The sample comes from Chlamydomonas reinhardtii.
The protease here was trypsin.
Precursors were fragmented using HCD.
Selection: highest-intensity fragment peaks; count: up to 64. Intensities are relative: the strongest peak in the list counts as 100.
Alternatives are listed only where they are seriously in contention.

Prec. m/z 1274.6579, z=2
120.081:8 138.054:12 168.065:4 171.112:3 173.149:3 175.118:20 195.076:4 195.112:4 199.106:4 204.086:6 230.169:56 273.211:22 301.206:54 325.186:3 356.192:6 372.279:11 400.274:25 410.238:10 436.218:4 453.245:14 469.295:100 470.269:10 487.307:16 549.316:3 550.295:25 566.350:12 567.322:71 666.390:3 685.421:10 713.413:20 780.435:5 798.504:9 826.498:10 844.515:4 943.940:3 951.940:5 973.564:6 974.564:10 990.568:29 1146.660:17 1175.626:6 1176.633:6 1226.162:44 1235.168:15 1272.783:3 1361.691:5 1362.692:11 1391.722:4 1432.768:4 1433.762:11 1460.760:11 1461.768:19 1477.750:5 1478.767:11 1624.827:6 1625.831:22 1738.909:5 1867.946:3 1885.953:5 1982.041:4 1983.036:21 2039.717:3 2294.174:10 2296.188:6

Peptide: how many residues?
It contains 21 residues.

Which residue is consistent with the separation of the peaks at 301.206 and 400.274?
The interval measures 99.068 and matches valine (V), residue mass 99.068.

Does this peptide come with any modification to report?
Reportable modification: yes; a TMT 6/10/11-plex tag on the N-terminus and phosphorylation on S3.

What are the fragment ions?
y1 +R	175.118
y4 +PPT	470.269
y5 +P	567.322
y6 +V	666.390
y7 +N	780.435
y9 +PI	990.568
y11 +GV	1146.660
y14 +SDE	1477.750
y15 +F	1624.827
y18 +PFI	1982.041
b1 +[+229.1629]-A	301.206
b2 +V	400.274
y3-NH3	356.192
y4-NH3	453.245
y5-H2O	549.316
y5-NH3	550.295
y17-NH3	1867.946
b3-H3PO4	469.295
b4-H3PO4	566.350
b5-H3PO4	713.413
b6-H3PO4	826.498
b7-H3PO4	973.564
b9-H3PO4	1175.626
b11-H3PO4	1361.691
b12-H3PO4	1460.760
a1	273.211
a2	372.279
internal PT-CO	171.112
internal PP	195.112
internal PT	199.106
internal PIN	325.186
imm. F	120.081
tag ion	230.169
b9-H3PO4 isotope	1176.633
b12-H3PO4 isotope	1461.768

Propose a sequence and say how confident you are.
1) [+229.1629]-AVS[+79.9663]PFIFSDEGVPINVPPPTR: 0.99

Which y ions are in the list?
y1, y4, y5, y6, y7, y9, y11, y14, y15 and y18.